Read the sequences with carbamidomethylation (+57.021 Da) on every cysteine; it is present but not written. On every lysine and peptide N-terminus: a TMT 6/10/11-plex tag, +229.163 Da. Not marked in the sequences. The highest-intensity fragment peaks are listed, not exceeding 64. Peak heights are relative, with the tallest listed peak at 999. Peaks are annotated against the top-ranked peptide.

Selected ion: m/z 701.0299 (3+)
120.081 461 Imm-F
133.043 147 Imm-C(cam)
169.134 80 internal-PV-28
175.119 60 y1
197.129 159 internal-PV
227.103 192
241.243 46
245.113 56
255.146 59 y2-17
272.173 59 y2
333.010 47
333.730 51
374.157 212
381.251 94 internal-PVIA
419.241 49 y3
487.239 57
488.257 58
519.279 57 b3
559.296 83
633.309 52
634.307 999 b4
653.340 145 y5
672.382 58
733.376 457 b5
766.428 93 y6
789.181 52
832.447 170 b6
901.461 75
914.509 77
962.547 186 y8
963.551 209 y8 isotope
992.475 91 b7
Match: SMADVVCFPVIAYFPR - 0.99
Mods: only the fixed ones
Theoretical neutral mass: 2100.0739 Da
Explained intensity: 76%
Organism: Danio rerio
Precursor neutral mass: 2100.068 Da
Cleavage: one end was not made by the enzyme

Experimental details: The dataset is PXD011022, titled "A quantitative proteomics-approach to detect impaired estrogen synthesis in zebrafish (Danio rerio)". Sample organism: Danio rerio. Experimental condition: material: liver; time: 21 days exposure. Proteolysis: trypsin. What were the spectra measured on? Q Exactive.